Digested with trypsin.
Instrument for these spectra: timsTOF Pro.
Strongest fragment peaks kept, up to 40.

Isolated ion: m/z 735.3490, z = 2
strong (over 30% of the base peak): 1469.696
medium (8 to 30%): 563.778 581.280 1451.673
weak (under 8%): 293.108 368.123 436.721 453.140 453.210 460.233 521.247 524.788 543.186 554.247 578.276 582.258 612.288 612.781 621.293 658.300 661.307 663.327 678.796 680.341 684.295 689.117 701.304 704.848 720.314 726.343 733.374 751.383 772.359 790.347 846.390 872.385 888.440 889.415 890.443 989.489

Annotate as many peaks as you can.
581.280 = y5 | 680.341 = y6 | 751.383 = y7 | 888.440 = y8 | 989.489 = y9 | 563.778 = y10^2 | 621.293 = y11^2 | 678.796 = y12^2 | 582.258 = b5 | 790.347 = b7 | 889.415 = b8 | 663.327 = y6-NH3 | 733.374 = y7-H2O | 612.288 = y11-H2O^2 | 612.781 = y11-NH3^2 | 701.304 = b6-H2O | 726.343 = parent-H2O^2

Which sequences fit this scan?
IDDHTHAVPHGDR
Confidence: 99%

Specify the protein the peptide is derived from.
Valine--tRNA ligase (valS, Q57DG5), residues 361 to 373.

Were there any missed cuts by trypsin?
None were missed.